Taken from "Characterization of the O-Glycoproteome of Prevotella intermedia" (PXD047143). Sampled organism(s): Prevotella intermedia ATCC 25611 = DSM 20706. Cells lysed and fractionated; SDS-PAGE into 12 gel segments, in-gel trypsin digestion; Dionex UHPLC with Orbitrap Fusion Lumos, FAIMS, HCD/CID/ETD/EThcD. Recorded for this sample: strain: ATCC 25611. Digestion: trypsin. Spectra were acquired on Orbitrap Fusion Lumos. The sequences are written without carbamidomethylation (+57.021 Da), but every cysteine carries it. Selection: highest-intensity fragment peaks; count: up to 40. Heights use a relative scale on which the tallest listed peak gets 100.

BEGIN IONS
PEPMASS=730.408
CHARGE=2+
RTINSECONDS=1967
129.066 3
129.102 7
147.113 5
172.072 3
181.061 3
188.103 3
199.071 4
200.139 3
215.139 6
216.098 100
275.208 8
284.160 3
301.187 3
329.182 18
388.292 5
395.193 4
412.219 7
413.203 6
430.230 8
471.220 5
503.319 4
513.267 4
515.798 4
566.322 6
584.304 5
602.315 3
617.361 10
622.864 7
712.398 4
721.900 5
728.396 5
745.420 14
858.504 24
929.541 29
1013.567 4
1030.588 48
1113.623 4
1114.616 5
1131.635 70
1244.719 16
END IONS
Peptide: TNITTALQNDLKK
Est. probability: 0.99
Chemical formula: C62H110N18O22 | Intensity explained: 95% | Bond coverage: 11 of 12 | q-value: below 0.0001
Identified fragments: [(147.113, "y_1+ +K"), (275.208, "y_2+ +K"), (388.292, "y_3+ +L"), (503.319, "y_4+ +D"), (617.361, "y_5+ +N"), (745.420, "y_6+ +Q"), (858.504, "y_7+ +L"), (929.541, "y_8+ +A"), (1030.588, "y_9+ +T"), (515.798, "y_9++"), (1131.635, "y_10+ +T"), (566.322, "y_10++"), (1244.719, "y_11+ +I"), (622.864, "y_11++"), (216.098, "b_2+ +TN"), (329.182, "b_3+ +I"), (430.230, "b_4+ +T"), (602.315, "b_6+ +TA"), (129.102, "y_1-H2O+"), (728.396, "y_6-NH3+"), (1013.567, "y_9-NH3+"), (1113.623, "y_10-H2O+"), (1114.616, "y_10-NH3+"), (199.071, "b_2-NH3+"), (412.219, "b_4-H2O+"), (413.203, "b_4-NH3+"), (513.267, "b_5-H2O+"), (584.304, "b_6-H2O+"), (188.103, "a_2+"), (301.187, "a_3+"), (721.900, "prec-NH3++"), (215.139, "int. IT"), (471.220, "int. LQND")]